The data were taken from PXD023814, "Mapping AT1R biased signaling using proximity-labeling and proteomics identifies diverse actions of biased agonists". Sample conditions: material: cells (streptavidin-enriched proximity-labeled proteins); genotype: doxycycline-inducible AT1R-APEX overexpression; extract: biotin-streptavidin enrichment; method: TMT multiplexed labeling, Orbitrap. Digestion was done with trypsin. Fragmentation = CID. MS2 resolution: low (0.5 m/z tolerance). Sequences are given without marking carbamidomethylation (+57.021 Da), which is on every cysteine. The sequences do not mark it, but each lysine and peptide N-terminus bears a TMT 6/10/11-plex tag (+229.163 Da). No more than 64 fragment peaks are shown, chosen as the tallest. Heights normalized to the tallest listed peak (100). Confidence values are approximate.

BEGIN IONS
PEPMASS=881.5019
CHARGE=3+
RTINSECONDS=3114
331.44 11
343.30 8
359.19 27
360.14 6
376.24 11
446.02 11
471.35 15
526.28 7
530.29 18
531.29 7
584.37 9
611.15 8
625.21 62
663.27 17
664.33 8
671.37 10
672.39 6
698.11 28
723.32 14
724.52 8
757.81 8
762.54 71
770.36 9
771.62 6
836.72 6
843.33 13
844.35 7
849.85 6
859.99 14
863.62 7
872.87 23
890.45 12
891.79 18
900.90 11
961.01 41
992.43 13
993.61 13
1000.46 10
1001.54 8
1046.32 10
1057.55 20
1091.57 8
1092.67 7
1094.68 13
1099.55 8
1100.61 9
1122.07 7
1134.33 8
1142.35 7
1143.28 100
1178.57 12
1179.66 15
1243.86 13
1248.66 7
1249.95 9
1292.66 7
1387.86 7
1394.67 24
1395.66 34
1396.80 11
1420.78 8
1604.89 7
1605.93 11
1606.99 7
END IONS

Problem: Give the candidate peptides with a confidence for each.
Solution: {"EPPGLPAKPPASAQPTDELLR": "99%"}

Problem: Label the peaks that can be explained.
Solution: y20+++ (762.54), b8++ (625.21), y16++ (961.01), y13++ (698.11), b1 (359.19), y13 (1394.67), b17++ (1057.55), y4 (530.29), b5 (723.32), y7 (843.33), b19++ (1178.57), b14++ (900.90), b11++ (757.81), y7 iso1 (844.35), b18++ (1122.07), b8 (1248.66), y4 iso1 (531.29), b1 iso1 (360.14), b13++ (836.72)

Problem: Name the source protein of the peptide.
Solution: Uncharacterized protein C6orf132 (C6orf132, Q5T0Z8), residues 805 to 825.

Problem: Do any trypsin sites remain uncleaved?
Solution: Missed sites: 0.

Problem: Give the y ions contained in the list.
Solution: y4, y7, y13, y16 and y20.